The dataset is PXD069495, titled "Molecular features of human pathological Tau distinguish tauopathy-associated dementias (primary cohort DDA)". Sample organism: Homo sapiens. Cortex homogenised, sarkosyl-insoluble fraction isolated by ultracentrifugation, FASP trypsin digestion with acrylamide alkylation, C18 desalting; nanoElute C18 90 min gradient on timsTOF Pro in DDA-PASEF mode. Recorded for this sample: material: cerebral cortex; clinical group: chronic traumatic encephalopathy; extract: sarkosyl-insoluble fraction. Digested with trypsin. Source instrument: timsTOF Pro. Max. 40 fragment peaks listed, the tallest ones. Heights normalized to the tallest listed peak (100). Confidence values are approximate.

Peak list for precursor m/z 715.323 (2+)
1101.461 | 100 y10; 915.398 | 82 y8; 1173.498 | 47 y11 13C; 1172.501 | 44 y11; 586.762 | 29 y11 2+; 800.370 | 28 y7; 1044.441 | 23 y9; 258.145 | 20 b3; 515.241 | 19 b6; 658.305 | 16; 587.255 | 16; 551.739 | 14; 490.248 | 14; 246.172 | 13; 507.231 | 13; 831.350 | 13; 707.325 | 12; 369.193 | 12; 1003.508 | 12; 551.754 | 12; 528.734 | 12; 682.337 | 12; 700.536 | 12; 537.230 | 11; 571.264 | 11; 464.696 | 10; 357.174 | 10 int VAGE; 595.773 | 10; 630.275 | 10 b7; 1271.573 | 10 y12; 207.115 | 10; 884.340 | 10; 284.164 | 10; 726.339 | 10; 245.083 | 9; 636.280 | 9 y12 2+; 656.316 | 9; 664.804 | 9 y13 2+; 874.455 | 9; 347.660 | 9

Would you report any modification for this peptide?
Yes, report propionamide on C10.

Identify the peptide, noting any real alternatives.
TGVAGEDAEC(+71.04)HAAK (0.99)

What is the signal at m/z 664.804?
The signal at m/z 664.804 is annotated y13 2+: the last 13 residues (GVAGEDAECHAAK), charge 2+.

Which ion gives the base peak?
m/z 1101.461 corresponds to y10, i.e. the last 10 residues (GEDAECHAAK), charge 1+.